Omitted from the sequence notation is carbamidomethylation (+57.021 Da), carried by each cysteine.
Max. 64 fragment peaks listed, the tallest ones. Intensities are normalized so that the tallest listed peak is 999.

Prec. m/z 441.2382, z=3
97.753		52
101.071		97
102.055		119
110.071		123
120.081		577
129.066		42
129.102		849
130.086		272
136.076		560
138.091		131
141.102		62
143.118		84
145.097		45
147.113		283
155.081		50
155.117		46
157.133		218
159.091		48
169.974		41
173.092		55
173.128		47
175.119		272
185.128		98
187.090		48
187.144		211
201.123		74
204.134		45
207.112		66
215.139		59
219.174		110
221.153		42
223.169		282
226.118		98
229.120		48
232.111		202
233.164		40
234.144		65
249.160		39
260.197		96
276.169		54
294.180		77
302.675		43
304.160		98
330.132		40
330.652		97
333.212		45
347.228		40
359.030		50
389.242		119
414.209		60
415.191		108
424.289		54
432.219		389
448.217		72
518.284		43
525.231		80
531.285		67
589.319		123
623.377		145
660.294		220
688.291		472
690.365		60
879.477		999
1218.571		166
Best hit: AIKDGFTAEELK [tentative] or ALKDGFTAEELK [doubtful]
Mass alone cannot separate the I and L versions.
Neutral mass: 1320.693 Da
Matched peaks (best match):
y1: 147.113
y2: 260.197
y3: 389.242
y4: 518.284
y5: 589.319
y6: 690.365
b2: 185.128
y1-18: 129.102
y1-17: 130.086
a2: 157.133
internal AEE: 330.132
internal KDGF: 448.217
E immonium: 102.055
F immonium: 120.081

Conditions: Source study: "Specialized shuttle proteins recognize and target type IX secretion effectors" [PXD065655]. Organism: Flavobacterium johnsoniae. Experimental condition: strain: CJ1827 (streptomycin-resistant derivative of ATCC 17061); material: cell lysate; medium: Casitone Yeast Extract (CYE); extract: anti-GFP co-immunoprecipitation after DSSO cross-linking. Proteins were subjected to digestion with trypsin. Recorded on Q Exactive Plus. Peaks come from MaxQuant's processed lists, in which most multiply charged fragments are given as 1+.